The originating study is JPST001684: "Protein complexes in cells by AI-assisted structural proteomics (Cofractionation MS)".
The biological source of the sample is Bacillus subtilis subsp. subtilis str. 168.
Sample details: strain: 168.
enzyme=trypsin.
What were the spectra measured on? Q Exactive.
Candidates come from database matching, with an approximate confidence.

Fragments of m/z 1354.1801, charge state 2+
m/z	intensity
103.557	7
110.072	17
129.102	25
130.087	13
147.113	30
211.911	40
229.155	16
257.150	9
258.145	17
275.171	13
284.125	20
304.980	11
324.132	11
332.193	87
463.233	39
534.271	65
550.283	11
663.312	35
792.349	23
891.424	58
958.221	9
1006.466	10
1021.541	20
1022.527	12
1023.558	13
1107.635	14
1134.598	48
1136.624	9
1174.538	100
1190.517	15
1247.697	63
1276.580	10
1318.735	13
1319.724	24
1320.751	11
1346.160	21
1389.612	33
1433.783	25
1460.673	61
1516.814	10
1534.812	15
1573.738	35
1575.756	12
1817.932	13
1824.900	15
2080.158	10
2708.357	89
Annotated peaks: 147.113 -> y1 +K, 275.171 -> y2 +Q, 332.193 -> y3 +G, 463.233 -> y4 +M, 534.271 -> y5 +A, 663.312 -> y6 +E, 792.349 -> y7 +E, 891.424 -> y8 +V, 1174.538 -> y11 +PAD, 1460.673 -> y14 +ANT, 1573.738 -> y15 +L, 257.150 -> b2 +E(+14.02)L, 1021.541 -> b9, 1247.697 -> b11 +LL, 1318.735 -> b12 +A, 129.102 -> y1-H2O, 130.087 -> y1-NH3, 258.145 -> y2-NH3, 1516.814 -> b14-NH3, 229.155 -> a2, 284.125 -> internal-PAD, 324.132 -> internal-ADH, 110.072 -> immonium H
Candidate: E(+14.02)LLNTLADHLLANTPADVEEAMGQK - likely, 80%; or ELLNTLAD(+14.02)HLLANTPADVEEAMGQK - unlikely, 5%
These differ only in where the modification sits.
Protein's organism: Bacillus subtilis
Neutral mass: 2706.346 Da